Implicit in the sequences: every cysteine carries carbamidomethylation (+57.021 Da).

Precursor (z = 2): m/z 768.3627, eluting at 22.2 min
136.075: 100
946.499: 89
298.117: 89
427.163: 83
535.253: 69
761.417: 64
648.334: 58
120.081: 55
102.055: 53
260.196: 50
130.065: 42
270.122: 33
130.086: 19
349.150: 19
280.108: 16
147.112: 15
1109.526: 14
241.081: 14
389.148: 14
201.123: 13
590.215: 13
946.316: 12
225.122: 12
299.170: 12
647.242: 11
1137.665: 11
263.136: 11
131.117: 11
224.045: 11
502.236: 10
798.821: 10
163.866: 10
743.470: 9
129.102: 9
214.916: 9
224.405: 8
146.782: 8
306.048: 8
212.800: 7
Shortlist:
1) [-17.0265]-QWEYGQIICDIK [very strong, 99%]
Modifications: cyclisation to pyroglutamate on the N-terminus
Chemical formula: C70H102N16O21S
Matched intensity: 74%
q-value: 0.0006
From protein: DOCK family protein (docB, Q55BQ8)
Location: 674-685
Peak identities: 102.055 (immonium E), 129.102 (y1-H2O), 130.086 (y1-NH3), 136.075 (immonium Y), 147.112 (y1), 260.196 (y2), 270.122 (a2), 280.108 (b2-H2O), 298.117 (b2), 299.170 (internal GQI), 349.150 (internal YGQ), 389.148 (internal ICD), 427.163 (b3), 535.253 (y4), 590.215 (b4), 647.242 (b5), 648.334 (y5), 761.417 (y6), 946.499 (y8)

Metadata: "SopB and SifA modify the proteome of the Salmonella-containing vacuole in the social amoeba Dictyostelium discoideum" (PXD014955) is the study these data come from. Species listed for the study: Dictyostelium discoideum and Salmonella enterica subsp. enterica serovar Typhimurium str. 14028S. The enzyme used for digestion was trypsin. Fragment spectra were generated by HCD and measured on Q Exactive.